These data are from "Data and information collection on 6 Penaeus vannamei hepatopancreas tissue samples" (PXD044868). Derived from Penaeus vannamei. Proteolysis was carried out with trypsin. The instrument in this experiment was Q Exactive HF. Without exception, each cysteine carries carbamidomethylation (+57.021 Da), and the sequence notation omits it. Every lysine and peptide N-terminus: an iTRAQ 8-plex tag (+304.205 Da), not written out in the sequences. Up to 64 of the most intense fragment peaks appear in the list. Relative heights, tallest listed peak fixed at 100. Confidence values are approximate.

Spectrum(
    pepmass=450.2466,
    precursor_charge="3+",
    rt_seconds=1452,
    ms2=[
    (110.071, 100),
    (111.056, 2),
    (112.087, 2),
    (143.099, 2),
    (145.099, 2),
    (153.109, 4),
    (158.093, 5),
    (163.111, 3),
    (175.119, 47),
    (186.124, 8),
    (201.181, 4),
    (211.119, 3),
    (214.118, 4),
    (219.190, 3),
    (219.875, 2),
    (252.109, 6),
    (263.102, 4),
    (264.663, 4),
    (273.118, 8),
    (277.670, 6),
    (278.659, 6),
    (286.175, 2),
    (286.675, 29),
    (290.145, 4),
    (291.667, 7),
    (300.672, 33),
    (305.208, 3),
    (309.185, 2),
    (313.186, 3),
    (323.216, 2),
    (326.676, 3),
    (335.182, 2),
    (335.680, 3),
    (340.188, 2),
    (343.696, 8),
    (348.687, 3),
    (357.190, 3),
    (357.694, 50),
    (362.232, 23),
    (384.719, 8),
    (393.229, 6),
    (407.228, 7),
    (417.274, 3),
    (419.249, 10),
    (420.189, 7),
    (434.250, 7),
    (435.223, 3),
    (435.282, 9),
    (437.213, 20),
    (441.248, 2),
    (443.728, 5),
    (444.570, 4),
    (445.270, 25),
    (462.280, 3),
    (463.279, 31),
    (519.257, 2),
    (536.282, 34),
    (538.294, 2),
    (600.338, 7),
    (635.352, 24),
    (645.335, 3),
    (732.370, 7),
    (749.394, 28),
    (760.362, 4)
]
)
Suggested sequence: GTHNVVFDR [secure]
PTMs: only the fixed ones; Theoretical neutral mass: 1347.7202 Da; Precursor mass error: -1.7 ppm; Matched intensity: 78%; Bond coverage: 8 of 8; Taxon: Penaeus vannamei; Measured neutral mass: 1347.718 Da; Order not shown by the fragments: none
Marked peaks: immonium H at 110.071, immonium R-NH3 at 112.087, y1-NH3 at 158.093, y1 at 175.119, internal NV-CO at 186.124, internal NV at 214.118, internal HN at 252.109, internal FD at 263.102, y2-NH3 at 273.118, y2 at 290.145, b3-H2O++ at 291.667, b3++ at 300.672, internal NVV at 313.186, b4-H2O++ at 348.687, b4++ at 357.694, b1 at 362.232, b5++ at 407.228, y3-NH3 at 420.189, a2 at 435.282, y3 at 437.213, y7++ at 443.728, parent-NH3+++ at 444.570, b2-H2O at 445.270, b2 at 463.279, y4-NH3 at 519.257, y4 at 536.282, b3 at 600.338, y5 at 635.352, y6-NH3 at 732.370, y6 at 749.394